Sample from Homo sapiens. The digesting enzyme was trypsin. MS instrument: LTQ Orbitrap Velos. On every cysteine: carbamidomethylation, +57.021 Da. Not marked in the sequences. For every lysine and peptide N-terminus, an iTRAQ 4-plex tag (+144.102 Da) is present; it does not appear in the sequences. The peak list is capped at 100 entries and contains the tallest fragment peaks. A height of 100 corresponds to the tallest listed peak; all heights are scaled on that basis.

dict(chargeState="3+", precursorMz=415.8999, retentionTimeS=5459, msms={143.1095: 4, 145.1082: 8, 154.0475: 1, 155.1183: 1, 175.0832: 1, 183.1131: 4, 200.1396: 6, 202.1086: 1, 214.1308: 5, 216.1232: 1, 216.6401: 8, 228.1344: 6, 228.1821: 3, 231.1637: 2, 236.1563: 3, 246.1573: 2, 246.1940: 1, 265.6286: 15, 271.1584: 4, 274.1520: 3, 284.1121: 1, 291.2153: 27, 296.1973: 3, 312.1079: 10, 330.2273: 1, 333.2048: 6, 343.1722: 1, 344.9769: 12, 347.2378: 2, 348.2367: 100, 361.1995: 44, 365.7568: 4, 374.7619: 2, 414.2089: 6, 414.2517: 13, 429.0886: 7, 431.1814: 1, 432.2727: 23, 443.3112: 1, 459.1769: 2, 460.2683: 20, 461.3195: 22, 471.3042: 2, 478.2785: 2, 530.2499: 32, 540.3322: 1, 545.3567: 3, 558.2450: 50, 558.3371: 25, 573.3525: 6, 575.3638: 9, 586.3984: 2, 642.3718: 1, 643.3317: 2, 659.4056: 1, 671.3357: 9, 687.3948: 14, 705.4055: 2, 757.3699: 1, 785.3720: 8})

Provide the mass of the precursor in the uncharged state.
It comes to 1244.678 Da, via (m/z − 1.00728) × 3.

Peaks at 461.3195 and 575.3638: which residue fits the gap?
The peaks are 114.0443 apart, matching asparagine (N) with residue mass 114.0429.

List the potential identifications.
* S(ph)FVLNLGK: 0.99

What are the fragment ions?
y1 +K = 291.22; y2 +G = 348.24; y3 +L = 461.32; y3²⁺ = 231.16; y4 +N = 575.36; b1 +S(ph) = 312.11; b2 +F = 459.18; b3 +V = 558.25; b4 +L = 671.34; b5 +N = 785.37; y2-H2O = 330.23; y3-H2O = 443.31; y4-NH3 = 558.34; b2-H3PO4 = 361.20; b3-H3PO4 = 460.27; b4-H3PO4 = 573.35; b5-H3PO4 = 687.39; a1 = 284.11; a2 = 431.18; a3 = 530.25; a4 = 643.33; int LN-CO = 200.14; int LN = 228.13; whole tag = 145.11

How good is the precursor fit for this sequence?
Against the calculated m/z of 415.8997, the error is +0.4 ppm.

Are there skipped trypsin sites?
None present.

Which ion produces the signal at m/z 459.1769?
The ion b2 accounts for m/z 459.1769: the first 2 residues (SF), charge 1+.